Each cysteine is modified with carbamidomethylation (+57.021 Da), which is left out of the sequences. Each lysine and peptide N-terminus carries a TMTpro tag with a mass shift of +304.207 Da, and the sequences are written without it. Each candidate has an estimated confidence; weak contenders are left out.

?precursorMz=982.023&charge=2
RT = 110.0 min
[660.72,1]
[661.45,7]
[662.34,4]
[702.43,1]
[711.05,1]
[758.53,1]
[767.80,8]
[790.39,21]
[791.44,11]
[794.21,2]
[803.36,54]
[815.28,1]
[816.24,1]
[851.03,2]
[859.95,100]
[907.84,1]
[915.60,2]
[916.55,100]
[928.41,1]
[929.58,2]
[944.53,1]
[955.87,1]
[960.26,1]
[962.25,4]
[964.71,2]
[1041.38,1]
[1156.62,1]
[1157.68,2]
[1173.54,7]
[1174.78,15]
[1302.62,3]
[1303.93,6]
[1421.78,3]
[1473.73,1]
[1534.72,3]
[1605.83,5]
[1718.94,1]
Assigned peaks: 661.45 b4, 790.39 b5, 791.44 b5 isotope, 916.55 a7, 1173.54 y11, 1302.62 y12
Top candidate: DAGIEPGPDTYLALLN [0.85]
PTMs: only the fixed ones | Bond coverage: 2 of 15 | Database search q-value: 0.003 | From protein: Leucine-rich PPR motif-containing protein, mitochondrial (LRPPRC, P42704) | Termini: one end was not made by the enzyme

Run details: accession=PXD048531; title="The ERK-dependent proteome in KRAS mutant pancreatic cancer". The material is from Homo sapiens. Proteins were digested with trypsin. Spectra were acquired by CID fragmentation; the instrument was Orbitrap Fusion Lumos. Fragments were measured at unit resolution, so match them within 0.5 m/z.